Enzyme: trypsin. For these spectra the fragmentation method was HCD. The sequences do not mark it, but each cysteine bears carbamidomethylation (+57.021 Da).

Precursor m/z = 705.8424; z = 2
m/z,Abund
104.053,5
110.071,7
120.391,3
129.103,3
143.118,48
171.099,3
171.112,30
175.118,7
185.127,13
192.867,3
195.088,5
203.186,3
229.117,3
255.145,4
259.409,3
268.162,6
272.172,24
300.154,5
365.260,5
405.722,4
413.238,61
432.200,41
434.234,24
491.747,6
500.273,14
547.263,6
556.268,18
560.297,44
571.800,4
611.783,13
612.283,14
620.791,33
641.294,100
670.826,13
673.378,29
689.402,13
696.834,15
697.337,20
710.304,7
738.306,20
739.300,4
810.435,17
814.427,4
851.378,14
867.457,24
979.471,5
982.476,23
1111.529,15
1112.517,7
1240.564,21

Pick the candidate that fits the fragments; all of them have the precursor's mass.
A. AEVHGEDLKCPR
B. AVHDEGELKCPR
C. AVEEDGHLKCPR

Best fit: C
Counting the matched b and y ions gives 11 for A, 11 for B and 20 for C.

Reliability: 99%
Peak identities:
immonium H: 110.071
a2: 143.118
b2: 171.112
y1: 175.118
int GH: 195.088
int VE: 229.117
y2-NH3: 255.145
y2: 272.172
b3: 300.154
y6^2: 405.722
y3: 432.200
y7^2: 434.234
y8^2: 491.747
y9-H2O^2: 547.263
y9^2: 556.268
y4: 560.297
y10-H2O^2: 611.783
y10-NH3^2: 612.283
y10^2: 620.791
y5: 673.378
precursor-H2O^2: 696.834
precursor-NH3^2: 697.337
a7: 710.304
b7: 738.306
y6: 810.435
b8: 851.378
y7: 867.457
b9: 979.471
y8: 982.476
y9: 1111.529
y10: 1240.564